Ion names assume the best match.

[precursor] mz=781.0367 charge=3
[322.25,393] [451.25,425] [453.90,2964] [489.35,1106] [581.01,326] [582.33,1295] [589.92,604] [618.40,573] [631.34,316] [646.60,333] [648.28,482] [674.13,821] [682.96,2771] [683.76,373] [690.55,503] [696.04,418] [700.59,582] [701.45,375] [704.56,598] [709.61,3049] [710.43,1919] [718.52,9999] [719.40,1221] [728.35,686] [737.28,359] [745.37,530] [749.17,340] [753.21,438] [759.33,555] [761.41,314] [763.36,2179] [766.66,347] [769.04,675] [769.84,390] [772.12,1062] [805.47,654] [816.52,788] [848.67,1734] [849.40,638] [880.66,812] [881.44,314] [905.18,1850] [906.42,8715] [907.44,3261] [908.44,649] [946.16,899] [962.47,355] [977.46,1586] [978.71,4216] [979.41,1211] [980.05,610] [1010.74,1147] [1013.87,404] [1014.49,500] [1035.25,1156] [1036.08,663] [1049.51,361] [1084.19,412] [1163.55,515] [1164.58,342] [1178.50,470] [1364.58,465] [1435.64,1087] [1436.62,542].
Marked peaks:
| m/z | ion |
|---|---|
| 322.25 | y2 |
| 451.25 | y3 |
| 906.42 | y7 |
| 453.90 | y7²⁺ |
| 977.46 | y8 |
| 489.35 | y8²⁺ |
| 1163.55 | y10 |
| 690.55 | y12²⁺ |
| 1013.87 | y18²⁺ |
| 648.28 | b6 |
| 962.47 | b9 |
| 1049.51 | b10 |
| 1178.50 | b11 |
| 589.92 | b11²⁺ |
| 618.40 | b12²⁺ |
| 1364.58 | b13 |
| 682.96 | b13²⁺ |
| 1435.64 | b14 |
| 718.52 | b14²⁺ |
| 816.52 | b16²⁺ |
| 880.66 | b17²⁺ |
| 946.16 | b18²⁺ |
| 1010.74 | b19²⁺ |
| 1084.19 | b20²⁺ |
| 631.34 | b6-NH3 |
| 759.33 | b7-NH3 |
| 709.61 | b14-H2O²⁺ |
| 582.33 | y4 or y10²⁺ |
| 907.44 | y7 iso1 |
| 1164.58 | y10 iso1 |
| 1436.62 | b14 iso1 |
Best hit: SNLPVHQDASEGEAPVQMEFR
Reliability: 99%
Not ruled out: none
PTMs: none
Elemental formula: C99H153N29O35S
Theoretical neutral mass: 2340.0805 Da
Mass error: +3.3 ppm
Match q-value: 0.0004
Precursor neutral mass: 2340.088 Da

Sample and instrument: Recorded for this sample: run type: standard; material: synthetic tryptic peptide pool. Data were collected with CID fragmentation on Orbitrap Fusion ETD. Fragments were measured at unit resolution, so match them within 0.5 m/z. No biological sample was used; the peptides were synthesised.